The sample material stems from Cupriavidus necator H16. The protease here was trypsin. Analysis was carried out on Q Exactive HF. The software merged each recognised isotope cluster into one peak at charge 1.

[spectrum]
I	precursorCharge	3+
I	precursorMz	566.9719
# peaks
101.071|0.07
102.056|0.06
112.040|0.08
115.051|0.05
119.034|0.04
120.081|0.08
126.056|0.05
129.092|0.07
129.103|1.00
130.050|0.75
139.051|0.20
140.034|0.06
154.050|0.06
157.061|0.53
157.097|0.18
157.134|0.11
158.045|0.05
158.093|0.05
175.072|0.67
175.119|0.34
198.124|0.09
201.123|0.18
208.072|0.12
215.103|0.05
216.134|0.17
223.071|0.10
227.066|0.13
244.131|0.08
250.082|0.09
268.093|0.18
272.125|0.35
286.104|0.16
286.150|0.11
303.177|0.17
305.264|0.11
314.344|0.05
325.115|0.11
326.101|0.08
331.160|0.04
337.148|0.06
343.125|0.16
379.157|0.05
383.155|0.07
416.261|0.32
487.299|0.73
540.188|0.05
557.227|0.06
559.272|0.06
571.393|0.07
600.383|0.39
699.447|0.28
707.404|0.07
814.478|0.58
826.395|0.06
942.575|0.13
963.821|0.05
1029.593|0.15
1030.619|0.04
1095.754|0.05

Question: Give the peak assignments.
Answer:
y1 175.119
y2 303.177
y3 416.261
y4 487.299
y5 600.383
y6 699.447
y7 814.478
y8 942.575
y13++ 707.404
b1 158.045
b2 286.104
b3 343.125
y1-NH3 158.093
y2-NH3 286.150
b2-H2O 268.093
b3-H2O 325.115
b3-NH3 326.101
a1 130.050
internal GV-CO 129.103
internal GV 157.097
internal SK-H2O 198.124
internal LS 201.123
internal VD 215.103
internal SK 216.134
internal KD 244.131
internal GVD 272.125
internal SKD 331.160
immonium Q 101.071

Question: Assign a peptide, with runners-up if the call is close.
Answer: [Acetyl]-DQGVDLSKDVLALQR (0.85) or something else (0.15)

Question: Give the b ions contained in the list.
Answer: b1, b2 and b3.